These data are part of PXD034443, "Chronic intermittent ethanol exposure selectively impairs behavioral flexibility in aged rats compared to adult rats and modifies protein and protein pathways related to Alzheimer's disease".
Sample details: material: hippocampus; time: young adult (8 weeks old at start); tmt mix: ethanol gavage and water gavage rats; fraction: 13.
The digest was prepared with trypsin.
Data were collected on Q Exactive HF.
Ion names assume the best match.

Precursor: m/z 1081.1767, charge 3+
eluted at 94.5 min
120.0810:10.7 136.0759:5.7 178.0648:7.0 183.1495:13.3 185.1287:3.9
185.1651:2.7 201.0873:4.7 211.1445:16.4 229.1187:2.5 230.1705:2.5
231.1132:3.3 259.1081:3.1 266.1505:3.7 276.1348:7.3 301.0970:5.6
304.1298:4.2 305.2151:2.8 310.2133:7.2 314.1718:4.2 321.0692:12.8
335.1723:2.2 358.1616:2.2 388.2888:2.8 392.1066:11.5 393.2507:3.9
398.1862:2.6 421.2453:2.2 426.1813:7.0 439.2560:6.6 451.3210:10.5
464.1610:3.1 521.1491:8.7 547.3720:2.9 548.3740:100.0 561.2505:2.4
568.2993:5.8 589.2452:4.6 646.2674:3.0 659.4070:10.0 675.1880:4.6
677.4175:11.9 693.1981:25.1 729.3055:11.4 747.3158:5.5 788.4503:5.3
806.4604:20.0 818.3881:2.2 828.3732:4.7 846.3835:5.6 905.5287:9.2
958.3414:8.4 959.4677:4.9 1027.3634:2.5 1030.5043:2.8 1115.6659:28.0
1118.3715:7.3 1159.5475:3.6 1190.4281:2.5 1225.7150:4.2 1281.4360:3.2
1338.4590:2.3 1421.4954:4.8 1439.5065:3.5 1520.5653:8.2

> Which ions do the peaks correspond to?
{"120.0810": "immonium F", "136.0759": "immonium Y", "183.1495": "int PL-CO", "185.1287": "int LA", "201.0873": "int AE", "211.1445": "int PL", "229.1187": "int VE", "266.1505": "int PPA", "276.1348": "int FQ", "305.2151": "cleaved tag", "310.2133": "int PLV", "314.1718": "int LAE", "321.0692": "b2+", "358.1616": "int VEE", "392.1066": "b3+", "426.1813": "int PPAC[Carbamidomethyl]", "439.2560": "int PLVE", "451.3210": "y1+", "521.1491": "b4+", "548.3740": "y2+", "568.2993": "int PLVEE", "589.2452": "int PPAC[Carbamidomethyl]Y", "646.2674": "int PPAC[Carbamidomethyl]YG", "659.4070": "y3-H2O+", "675.1880": "b6-H2O+", "677.4175": "y3+", "693.1981": "b6+", "788.4503": "y4-H2O+", "806.4604": "y4+", "905.5287": "y5+", "958.3414": "b9+", "1115.6659": "y7+", "1118.3715": "b10+", "1225.7150": "y8-H2O+", "1281.4360": "b11+", "1338.4590": "b12+", "1421.4954": "b13-H2O+", "1439.5065": "b13+", "1520.5653": "b14-H2O+"}

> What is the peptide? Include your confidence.
C[Carbamidomethyl]C[Carbamidomethyl]AEGDPPAC[Carbamidomethyl]YGTVLAEFQPLVEEPK[TMTpro], firm, 99%

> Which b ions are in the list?
b2, b3, b4, b6, b9, b10, b11, b12 and b13.

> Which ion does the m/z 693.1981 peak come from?
The identity of the m/z 693.1981 peak is b6+: the first 6 residues (CCAEGD), charge 1+.